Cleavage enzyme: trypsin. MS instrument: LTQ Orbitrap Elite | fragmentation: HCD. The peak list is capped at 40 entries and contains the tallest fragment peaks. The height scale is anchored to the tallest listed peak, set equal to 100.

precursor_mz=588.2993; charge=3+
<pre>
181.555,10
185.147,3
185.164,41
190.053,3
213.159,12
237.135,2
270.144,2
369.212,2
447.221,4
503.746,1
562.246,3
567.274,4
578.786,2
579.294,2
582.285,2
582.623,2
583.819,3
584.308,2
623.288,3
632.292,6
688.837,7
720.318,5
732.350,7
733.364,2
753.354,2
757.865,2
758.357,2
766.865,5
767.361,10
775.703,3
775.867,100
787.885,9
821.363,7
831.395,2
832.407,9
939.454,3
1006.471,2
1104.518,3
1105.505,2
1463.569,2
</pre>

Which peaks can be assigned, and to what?
447.221: y4 | 562.246: y5 | 720.318: y7 | 821.363: y8 | 1006.471: y9 | 503.746: y9(2+) | 632.292: y11(2+) | 688.837: y12(2+) | 732.350: y13(2+) | 775.867: y14(2+) | 832.407: y15(2+) | 213.159: b2 | 623.288: y11-18(2+) | 766.865: y14-18(2+) | 767.361: y14-17(2+) | 369.212: b4-18 | 185.164: a2 | 582.623: parent-17(3+)

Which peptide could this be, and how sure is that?
VISSIEQK(cam)TSADGNEK
How sure: 0.90

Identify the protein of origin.
14-3-3 protein gamma (Ywhag, P61982), residues 62 to 77.